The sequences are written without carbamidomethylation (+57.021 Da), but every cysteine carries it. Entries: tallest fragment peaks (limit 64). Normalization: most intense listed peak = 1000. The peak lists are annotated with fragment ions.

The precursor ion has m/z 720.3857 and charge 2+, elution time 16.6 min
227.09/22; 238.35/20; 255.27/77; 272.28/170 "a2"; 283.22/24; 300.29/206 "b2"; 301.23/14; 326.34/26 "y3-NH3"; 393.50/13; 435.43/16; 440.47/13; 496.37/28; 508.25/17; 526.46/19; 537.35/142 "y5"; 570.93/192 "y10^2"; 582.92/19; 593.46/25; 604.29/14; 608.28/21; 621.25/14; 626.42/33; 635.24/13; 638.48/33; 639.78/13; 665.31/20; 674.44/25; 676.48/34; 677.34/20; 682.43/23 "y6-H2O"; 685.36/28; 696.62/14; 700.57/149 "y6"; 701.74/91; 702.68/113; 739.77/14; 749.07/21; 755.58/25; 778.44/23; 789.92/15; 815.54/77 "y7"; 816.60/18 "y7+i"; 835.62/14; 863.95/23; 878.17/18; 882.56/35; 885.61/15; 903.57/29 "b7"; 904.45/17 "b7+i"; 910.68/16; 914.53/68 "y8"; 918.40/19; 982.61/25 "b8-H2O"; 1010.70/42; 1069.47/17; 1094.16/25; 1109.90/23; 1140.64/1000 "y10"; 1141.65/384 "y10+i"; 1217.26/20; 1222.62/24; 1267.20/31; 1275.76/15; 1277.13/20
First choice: WIPEVDYPPPVK
Estimated probability: 99%
PTMs: none
Elemental formula: C71H102N14O18
Precursor error: +5.0 ppm
Intensity explained: 67%
Order not fixed by the main ion series: W1-I2, P3-E4, P8-K12

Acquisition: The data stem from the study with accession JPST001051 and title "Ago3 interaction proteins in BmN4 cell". Sample from Bombyx mori. The study looks for proteins that co-immunoprecipitate with the PIWI protein Ago3 in silkworm BmN4 cells, to find a Vasa-like helicase acting in piRNA ping-pong amplification. Lysates prepared with or without 1 mM EDTA were immunoprecipitated with anti-Ago3 antibody and the bound proteins were identified by mass spectrometry. Experimental condition: strain: BmN4; material: cell lysate; extract: anti-Ago3 immunoprecipitate. Digestion was done with trypsin. Run on LTQ Orbitrap Velos, fragmented with CID. The fragment scans are low resolution (about ±0.5 m/z).